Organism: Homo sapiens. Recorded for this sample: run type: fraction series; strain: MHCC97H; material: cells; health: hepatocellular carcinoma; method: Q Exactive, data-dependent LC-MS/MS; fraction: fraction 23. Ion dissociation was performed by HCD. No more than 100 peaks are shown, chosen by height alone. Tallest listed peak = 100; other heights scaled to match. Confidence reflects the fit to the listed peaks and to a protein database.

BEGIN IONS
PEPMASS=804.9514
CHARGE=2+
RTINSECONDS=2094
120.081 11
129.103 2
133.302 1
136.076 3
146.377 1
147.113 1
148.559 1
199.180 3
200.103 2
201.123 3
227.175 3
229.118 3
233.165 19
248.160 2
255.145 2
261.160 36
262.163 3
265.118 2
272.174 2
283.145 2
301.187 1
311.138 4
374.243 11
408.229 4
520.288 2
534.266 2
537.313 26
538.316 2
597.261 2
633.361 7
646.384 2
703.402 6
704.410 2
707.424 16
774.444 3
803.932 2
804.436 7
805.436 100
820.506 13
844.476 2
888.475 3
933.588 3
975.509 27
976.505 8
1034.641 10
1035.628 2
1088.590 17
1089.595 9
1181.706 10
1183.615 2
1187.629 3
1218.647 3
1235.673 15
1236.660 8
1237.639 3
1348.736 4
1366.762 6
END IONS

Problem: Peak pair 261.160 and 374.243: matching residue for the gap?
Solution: The distance between the peaks is 113.083, which fits the residue mass of leucine or isoleucine (L/I), 113.084.

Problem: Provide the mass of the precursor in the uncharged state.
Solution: 1607.888 Da, found by subtracting 1.00728 from the m/z and multiplying the difference by 2.

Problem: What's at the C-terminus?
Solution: K, that is, lysine.

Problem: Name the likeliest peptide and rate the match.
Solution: IFIFLSNAGGDLITK (prob. 0.99)

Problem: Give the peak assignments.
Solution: y1 at 147.113, y2 at 248.160, y6 at 646.384, y7 at 703.402, y8 at 774.444, y9 at 888.475, y10 at 975.509, y11 at 1088.590, y12 at 1235.673, y13 at 1348.736, b2 at 261.160, b3 at 374.243, y1-H2O at 129.103, y12-NH3 at 1218.647, a2 at 233.165, int. LI-CO at 199.180, int. LS at 201.123, int. LI at 227.175, int. DL at 229.118, int. FIF at 408.229, imm. F at 120.081, b2 iso1 at 262.163, y7 iso1 at 704.410, y10 iso1 at 976.505, y11 iso1 at 1089.595

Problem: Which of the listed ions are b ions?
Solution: b2 and b3.

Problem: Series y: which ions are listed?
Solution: y1, y2, y6, y7, y8, y9, y10, y11, y12 and y13.

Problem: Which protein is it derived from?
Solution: Torsin-1B (TOR1B, O14657), residues 209 to 223.

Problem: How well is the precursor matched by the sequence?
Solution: The calculated value is m/z 804.9534, and the resulting error is -2.5 ppm.